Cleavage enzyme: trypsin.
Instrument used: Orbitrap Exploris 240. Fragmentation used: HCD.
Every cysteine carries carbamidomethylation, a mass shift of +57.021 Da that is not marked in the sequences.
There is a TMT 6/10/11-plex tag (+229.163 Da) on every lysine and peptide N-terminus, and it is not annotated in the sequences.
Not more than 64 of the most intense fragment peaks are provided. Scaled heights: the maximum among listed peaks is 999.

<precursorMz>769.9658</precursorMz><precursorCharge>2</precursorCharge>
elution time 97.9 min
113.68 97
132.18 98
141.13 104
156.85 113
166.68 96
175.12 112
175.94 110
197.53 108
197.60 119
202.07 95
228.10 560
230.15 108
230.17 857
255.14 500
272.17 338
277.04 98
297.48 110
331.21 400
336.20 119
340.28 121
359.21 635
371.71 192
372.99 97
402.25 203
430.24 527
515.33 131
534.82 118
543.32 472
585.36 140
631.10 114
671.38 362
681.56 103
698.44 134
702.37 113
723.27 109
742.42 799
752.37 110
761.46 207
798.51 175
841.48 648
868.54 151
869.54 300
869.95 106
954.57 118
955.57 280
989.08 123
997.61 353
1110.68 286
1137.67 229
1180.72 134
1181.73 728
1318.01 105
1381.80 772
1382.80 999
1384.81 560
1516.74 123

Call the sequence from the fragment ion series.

The neutral mass of the precursor (m/z 769.9658, 2+) is 1537.917 Da.

Reading the y ions from the C-terminus, with water plus a proton (19.018) as the start:
y1 175.12: +156.10 = R
y2 272.17: +97.05 = P
y ion 585.36: +313.19 = a gap that this step does not resolve
y ion 698.44: +113.08 = L/I
y ion 868.54: +170.10 = a gap (could be A + V, or G + L/I, in either order)
y ion 1180.72: +312.18 = a gap that this step does not resolve
MH+ - last y ion: 358.20 = E with the terminal +229.16

b-ion ladder, read starting at the N-terminus, from a single proton (1.007):
b1 359.21: +358.20 = E with the terminal +229.16
b2 430.24: +71.03 = A
b3 543.32: +113.08 = L/I
b4 671.38: +128.06 = Q
b5 742.42: +71.04 = A
b6 841.48: +99.06 = V
b7 954.57: +113.09 = L/I

That gives EALQAVL<gap 313.19>PR; these steps do not settle the rest. I and L are not distinguished.

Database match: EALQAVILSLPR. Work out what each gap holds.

LSL weighs 313.200, for the gap of 313.19.
Total: 1537.939 Da calculated, 1537.917 Da from the precursor.

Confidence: very high, 99%
Labelled peaks: 230.17 is intact tag, 742.42 is b5, 841.48 is b6, 359.21 is b1, 430.24 is b2, 255.14 is y2-NH3, 543.32 is b3, 331.21 is a1, 671.38 is b4, 272.17 is y2, 402.25 is a2, 868.54 is y8, 585.36 is y5, 698.44 is y6, 1180.72 is y11, 515.33 is a3, 954.57 is b7, 175.12 is y1